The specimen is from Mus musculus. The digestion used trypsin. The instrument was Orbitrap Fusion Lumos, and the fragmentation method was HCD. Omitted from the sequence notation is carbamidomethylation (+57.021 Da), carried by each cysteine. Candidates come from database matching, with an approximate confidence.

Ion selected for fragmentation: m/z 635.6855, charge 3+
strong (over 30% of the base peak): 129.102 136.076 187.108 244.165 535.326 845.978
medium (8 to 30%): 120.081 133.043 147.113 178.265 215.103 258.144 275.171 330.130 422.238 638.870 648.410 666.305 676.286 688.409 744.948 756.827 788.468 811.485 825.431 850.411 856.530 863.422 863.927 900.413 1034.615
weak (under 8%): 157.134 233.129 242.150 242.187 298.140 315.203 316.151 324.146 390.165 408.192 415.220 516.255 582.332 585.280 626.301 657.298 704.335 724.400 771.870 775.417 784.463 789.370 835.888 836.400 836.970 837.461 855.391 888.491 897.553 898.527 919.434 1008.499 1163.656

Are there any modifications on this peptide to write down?
No, none.

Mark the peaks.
{"y1": 147.113, "y2": 244.165, "y3": 315.203, "y7": 784.463, "y8": 897.553, "y9": 1034.615, "y10": 1163.656, "y10^2": 582.332, "y11^2": 638.870, "y12^2": 688.409, "y13^2": 744.948, "y14^2": 788.468, "y15^2": 845.978, "b2": 215.103, "b3": 330.130, "b9": 1008.499, "y1-H2O": 129.102, "y15-H2O^2": 836.970, "y15-NH3^2": 837.461, "a2": 187.108, "internal IQ": 242.150, "internal DSL-H2O": 298.140, "internal DSL": 316.151, "internal VDSL": 415.220}

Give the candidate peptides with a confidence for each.
DVDSLVIEHIQVNKAPK, 99%